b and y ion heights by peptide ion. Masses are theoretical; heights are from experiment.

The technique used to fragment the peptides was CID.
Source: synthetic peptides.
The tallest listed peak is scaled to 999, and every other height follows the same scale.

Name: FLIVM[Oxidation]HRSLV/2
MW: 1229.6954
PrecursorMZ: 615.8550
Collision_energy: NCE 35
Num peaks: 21
231.17 20 y2+
261.16 470 b2+
306.18 10 y5++
374.24 300 b3+
379.70 80 y6++
429.24 220 y7++
457.26 200 b7++
473.31 80 b4+
474.30 330 y4+
485.78 829 y8++
500.77 350 b8++
542.32 300 y9++
557.32 999 b9++
611.36 100 y5+
620.35 10 b5+
757.41 100 b6+
758.40 549 y6+
857.47 579 y7+
913.51 40 b7+
970.55 290 y8+
1000.54 10 b8+

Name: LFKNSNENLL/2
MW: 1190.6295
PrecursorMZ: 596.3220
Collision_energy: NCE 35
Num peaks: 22
245.19 105 y2+
261.16 126 b2+
295.67 21 b5++
359.23 63 y3+
389.25 84 b3+
417.21 11 b7++
466.25 42 y8++
474.23 200 b8++
488.27 105 y4+
503.30 105 b4+
530.77 999 b9++
539.78 252 y9++
590.33 42 b5+
602.31 21 y5+
689.35 74 y6+
704.37 189 b6+
803.39 231 y7+
833.42 452 b7+
931.48 558 y8+
947.46 252 b8+
1060.54 95 b9+
1078.55 53 y9+

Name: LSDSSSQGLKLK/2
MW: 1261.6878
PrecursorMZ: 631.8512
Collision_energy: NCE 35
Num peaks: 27
201.12 100 b2+
260.20 300 y2+
316.15 130 b3+
343.73 10 y6++
387.25 90 y7++
388.29 390 y3+
403.18 100 b4+
430.76 50 y8++
474.28 999 y9++
490.21 50 b5+
501.38 110 y4+
502.26 50 b10++
531.79 919 y10++
558.40 629 y5+
575.31 879 y11++
577.25 100 b6+
686.46 150 y6+
705.30 80 b7+
762.33 80 b8+
773.49 589 y7+
860.52 629 y8+
875.41 190 b9+
947.55 579 y9+
1003.51 260 b10+
1062.58 490 y10+
1116.59 470 b11+
1149.61 110 y11+

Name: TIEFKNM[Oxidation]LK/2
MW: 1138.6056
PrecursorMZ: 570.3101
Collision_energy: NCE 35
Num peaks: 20
215.14 338 b2+
260.20 40 y2+
325.19 27 y5++
344.18 203 b3+
367.20 27 b6++
398.72 135 y6++
407.23 40 y3+
440.72 27 b7++
463.24 716 y7++
491.25 81 b4+
497.26 13 b8++
519.79 230 y8++
521.28 405 y4+
619.34 54 b5+
649.37 324 y5+
733.39 81 b6+
796.44 716 y6+
880.42 40 b7+
925.48 999 y7+
993.51 108 b8+

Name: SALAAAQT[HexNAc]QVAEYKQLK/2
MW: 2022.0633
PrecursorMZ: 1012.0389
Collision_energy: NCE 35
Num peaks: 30
343.20 80 b4+
388.26 230 y3+
414.23 210 b5+
485.27 260 b6+
516.35 310 y4+
553.81 220 y9++
613.33 170 b7+
679.41 949 y5+
769.91 70 y11++
805.43 220 y12++
808.46 899 y6+
818.41 60 b14++
840.94 210 y13++
876.46 150 y14++
879.49 999 y7+
882.44 280 b15++
917.46 60 b8+
933.00 170 y15++
938.99 170 b16++
968.52 150 y16++
978.56 480 y8+
1106.62 300 y9+
1144.58 40 b10+
1215.62 40 b11+
1344.66 20 b12+
1410.75 220 y10+
1538.81 120 y11+
1609.84 140 y12+
1680.88 80 y13+
1763.88 110 b15+

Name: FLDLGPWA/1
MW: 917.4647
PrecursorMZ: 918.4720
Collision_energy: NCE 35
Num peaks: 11
276.13 20 y2+
373.19 819 y3+
376.19 40 b3+
430.21 490 y4+
489.27 20 b4+
543.29 290 y5+
546.29 180 b5+
643.34 100 b6+
658.32 849 y6+
771.40 999 y7+
829.42 899 b7+

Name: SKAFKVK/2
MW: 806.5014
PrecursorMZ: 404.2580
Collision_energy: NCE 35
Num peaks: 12
147.11 40 y1+
216.13 320 b2+
246.18 40 y2+
287.17 70 b3+
331.21 10 b6++
360.74 80 y6++
374.28 40 y3+
434.24 30 b4+
521.34 220 y4+
562.33 50 b5+
592.38 999 y5+
661.40 120 b6+

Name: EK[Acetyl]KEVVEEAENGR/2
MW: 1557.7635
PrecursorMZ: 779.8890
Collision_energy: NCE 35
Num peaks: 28
300.16 60 b2+
346.18 110 y3+
402.68 70 y7++
428.25 40 b3+
442.74 50 b7++
475.23 150 y4+
501.75 20 y9++
546.26 310 y5+
557.29 140 b4+
607.30 20 b10++
630.31 490 y11++
656.36 140 b5+
664.32 30 b11++
675.31 410 y6+
692.83 20 b12++
715.37 679 y12++
755.43 130 b6+
804.35 819 y7+
884.47 70 b7+
903.42 999 y8+
1002.49 679 y9+
1013.51 70 b8+
1084.55 40 b9+
1131.53 799 y10+
1213.59 80 b10+
1259.62 320 y11+
1384.66 20 b12+
1429.73 10 y12+

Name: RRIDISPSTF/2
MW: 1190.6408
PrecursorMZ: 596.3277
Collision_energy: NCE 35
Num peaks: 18
267.13 170 y2+
313.21 102 b2+
327.71 23 b5++
354.17 57 y3+
371.22 79 b6++
419.75 23 b7++
426.29 45 b3+
451.22 693 y4+
463.26 170 b8++
513.79 352 b9++
538.25 227 y5+
541.32 999 b4+
651.33 148 y6+
654.40 159 b5+
741.44 45 b6+
879.45 11 y8+
1026.57 23 b9+
1035.55 23 y9+

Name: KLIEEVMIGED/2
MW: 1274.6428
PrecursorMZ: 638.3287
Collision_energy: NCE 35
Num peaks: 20
263.09 30 y2+
320.11 230 y3+
355.27 60 b3+
422.24 20 b7++
433.19 220 y4+
478.78 90 b8++
484.31 70 b4+
507.29 60 b9++
564.23 270 y5+
571.81 659 b10++
613.36 150 b5+
663.30 100 y6+
712.42 340 b6+
792.34 50 y7+
843.46 410 b7+
921.39 70 y8+
956.55 999 b8+
1013.57 130 b9+
1034.47 20 y9+
1142.61 30 b10+

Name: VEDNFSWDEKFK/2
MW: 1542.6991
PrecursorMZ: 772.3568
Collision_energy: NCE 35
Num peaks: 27
229.12 40 b2+
294.18 110 y2+
344.15 70 b3+
422.28 130 y3+
458.19 60 b4+
470.23 30 y7++
543.77 60 y8++
551.32 430 y4+
600.79 410 y9++
605.26 220 b5+
625.77 40 b10++
658.30 989 y10++
666.35 450 y5+
692.29 40 b6+
699.30 50 b11++
722.82 300 y11++
852.43 320 y6+
878.37 60 b7+
939.46 999 y7+
993.39 160 b8+
1086.53 370 y8+
1122.44 60 b9+
1200.57 150 y9+
1250.53 30 b10+
1315.60 250 y10+
1397.60 160 b11+
1444.64 10 y11+

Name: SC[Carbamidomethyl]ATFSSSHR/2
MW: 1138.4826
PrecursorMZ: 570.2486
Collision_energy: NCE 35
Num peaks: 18
175.12 70 y1+
248.07 280 b2+
312.18 90 y2+
319.11 180 b3+
360.67 30 y6++
399.21 200 y3+
411.20 30 y7++
420.15 140 b4+
446.72 250 y8++
486.24 390 y4+
526.73 200 y9++
573.27 60 y5+
654.26 30 b6+
720.34 999 y6+
741.29 10 b7+
821.39 979 y7+
892.43 999 y8+
965.38 90 b9+

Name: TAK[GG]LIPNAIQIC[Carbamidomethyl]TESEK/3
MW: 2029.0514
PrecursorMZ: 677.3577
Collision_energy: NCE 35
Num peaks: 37
276.16 10 y2+
363.19 100 y3+
377.16 30 y6++
415.23 50 b3+
426.75 10 b7++
433.70 80 y7++
462.27 120 b8++
492.23 50 y4+
497.73 120 y8++
518.81 150 b9++
528.31 100 b4+
554.27 110 y9++
582.84 200 b10++
589.79 40 y10++
593.28 110 y5+
639.38 130 b11++
641.40 999 b5+
646.81 20 y11++
695.34 779 y12++
719.40 50 b12++
738.45 20 b6+
751.88 140 y13++
753.31 380 y6+
769.92 50 b13++
808.42 40 y14++
834.44 130 b14++
852.49 30 b7+
866.39 330 y7+
877.96 30 b15++
923.53 190 b8+
929.49 30 y15++
942.48 30 b16++
994.45 470 y8+
1036.61 100 b9+
1107.54 30 y9+
1164.67 40 b10+
1178.57 10 y10+

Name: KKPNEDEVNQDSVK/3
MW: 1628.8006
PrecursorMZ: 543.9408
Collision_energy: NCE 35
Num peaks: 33
167.11 10 y3++
234.65 10 b4++
246.18 10 y2+
257.20 62 b2+
288.65 41 y5++
299.17 21 b5++
333.21 103 y3+
345.67 72 y6++
356.68 113 b6++
395.21 185 y7++
421.21 216 b7++
448.24 237 y4+
459.73 134 y8++
468.29 41 b4+
470.74 515 b8++
517.24 82 y9++
527.76 134 b9++
576.30 288 y5+
591.79 72 b10++
597.34 31 b5+
638.79 21 y11++
649.30 103 b11++
687.31 196 y12++
690.34 999 y6+
692.82 134 b12++
712.36 51 b6+
742.35 278 b13++
751.36 350 y13++
789.41 402 y7+
841.41 113 b7+
918.45 196 y8+
940.47 82 b8+
1033.48 31 y9+